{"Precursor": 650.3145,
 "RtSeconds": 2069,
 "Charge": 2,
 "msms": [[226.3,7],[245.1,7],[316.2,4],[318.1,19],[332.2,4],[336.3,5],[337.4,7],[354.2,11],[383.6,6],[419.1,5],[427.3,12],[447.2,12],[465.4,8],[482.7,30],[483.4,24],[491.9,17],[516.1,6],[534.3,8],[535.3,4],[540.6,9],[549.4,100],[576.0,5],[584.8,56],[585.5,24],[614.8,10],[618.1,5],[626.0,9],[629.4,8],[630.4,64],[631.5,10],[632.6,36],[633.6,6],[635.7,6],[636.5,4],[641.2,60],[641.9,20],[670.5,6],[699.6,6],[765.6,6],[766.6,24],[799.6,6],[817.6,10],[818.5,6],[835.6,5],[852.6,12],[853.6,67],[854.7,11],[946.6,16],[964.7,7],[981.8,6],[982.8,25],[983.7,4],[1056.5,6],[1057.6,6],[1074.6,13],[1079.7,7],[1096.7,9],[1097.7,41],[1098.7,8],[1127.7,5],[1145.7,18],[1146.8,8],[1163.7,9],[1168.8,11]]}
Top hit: MADESK(+8)FEQAK(+8)
ID confidence: 99%
Other contenders: none
Modifications: a heavy SILAC label on K6 and a heavy SILAC label on K11
Precursor mass error: -0.2 ppm
Backbone bonds with an ion: 10 of 10
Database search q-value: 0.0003
Species: Staphylococcus aureus
Neutral mass: 1298.614 Da
Order not fixed by the main ion series: none
Fragment annotation:
226.3  y2
354.2  y3
483.4  y4
630.4  y5
766.6  y6
853.6  y7
427.3  y7(2+)
982.8  y8
491.9  y8(2+)
1097.7  y9
549.4  y9(2+)
1168.8  y10
584.8  y10(2+)
318.1  b3
447.2  b4
534.3  b5
670.5  b6
817.6  b7
946.6  b8
1074.6  b9
1145.7  b10
337.4  y3-NH3
465.4  y4-H2O
835.6  y7-H2O
964.7  y8-H2O
1079.7  y9-H2O
540.6  y9-H2O(2+)
799.6  b7-H2O
1056.5  b9-H2O
1057.6  b9-NH3
1127.7  b10-H2O
641.2  prec-H2O(2+)
631.5  y5 13C
818.5  b7 13C
854.7  y7 13C
983.7  y8 13C
1098.7  y9 13C
1146.8  b10 13C

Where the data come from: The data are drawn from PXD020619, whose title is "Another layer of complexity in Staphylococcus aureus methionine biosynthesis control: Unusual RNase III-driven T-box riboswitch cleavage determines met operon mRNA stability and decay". Source species: Staphylococcus aureus subsp. aureus str. Newman. Cleavage enzyme: trypsin. Peptide fragmentation: CID. Fragment m/z values are accurate only to about 0.5.